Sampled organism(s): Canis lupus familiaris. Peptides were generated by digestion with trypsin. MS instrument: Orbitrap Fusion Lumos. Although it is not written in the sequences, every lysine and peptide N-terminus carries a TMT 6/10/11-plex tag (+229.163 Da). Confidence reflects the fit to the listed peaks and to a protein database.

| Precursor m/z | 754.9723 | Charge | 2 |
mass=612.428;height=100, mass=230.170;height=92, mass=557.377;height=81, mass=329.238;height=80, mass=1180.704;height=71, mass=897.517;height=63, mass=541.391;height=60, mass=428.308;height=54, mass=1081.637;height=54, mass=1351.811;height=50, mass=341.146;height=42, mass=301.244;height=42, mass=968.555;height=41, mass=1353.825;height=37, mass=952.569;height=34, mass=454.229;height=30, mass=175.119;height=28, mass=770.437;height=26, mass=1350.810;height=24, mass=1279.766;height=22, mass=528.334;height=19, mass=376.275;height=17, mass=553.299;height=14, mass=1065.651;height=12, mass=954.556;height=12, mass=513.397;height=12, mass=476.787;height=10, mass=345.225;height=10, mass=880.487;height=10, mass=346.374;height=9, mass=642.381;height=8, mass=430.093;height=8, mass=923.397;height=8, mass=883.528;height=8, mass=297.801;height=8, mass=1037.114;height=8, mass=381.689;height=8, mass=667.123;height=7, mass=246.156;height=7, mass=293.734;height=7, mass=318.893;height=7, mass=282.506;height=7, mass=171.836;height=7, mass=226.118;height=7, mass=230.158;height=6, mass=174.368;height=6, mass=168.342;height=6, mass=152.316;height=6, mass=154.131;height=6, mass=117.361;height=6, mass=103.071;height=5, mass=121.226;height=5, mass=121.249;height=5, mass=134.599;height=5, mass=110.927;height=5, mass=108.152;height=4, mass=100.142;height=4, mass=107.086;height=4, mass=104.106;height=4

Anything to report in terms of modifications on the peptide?
The answer is no.

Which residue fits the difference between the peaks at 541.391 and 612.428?
Here the gap is 71.037, a match for alanine (A) with its residue mass of 71.037.

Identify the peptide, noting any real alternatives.
VVLAPQDLVVAR
Confidence: near certain

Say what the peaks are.
- 175.119: y1
- 226.118: PQ internal
- 230.170: cleaved tag
- 246.156: y2
- 301.244: a1
- 329.238: b1
- 341.146: PQD internal
- 345.225: y3
- 428.308: b2
- 454.229: PQDL internal
- 513.397: a3
- 541.391: b3
- 553.299: PQDLV internal
- 557.377: y5
- 612.428: b4
- 880.487: y8-NH3
- 897.517: y8
- 952.569: b7
- 968.555: y9
- 1065.651: b8
- 1081.637: y10
- 1180.704: y11

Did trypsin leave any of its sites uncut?
The peptide contains none.

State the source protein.
Inactive tyrosine-protein kinase 7 (PTK7, A0A8C0QD72), residues 227 to 238.

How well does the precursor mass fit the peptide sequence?
Error in ppm: +0.8 (calculated m/z 754.9717).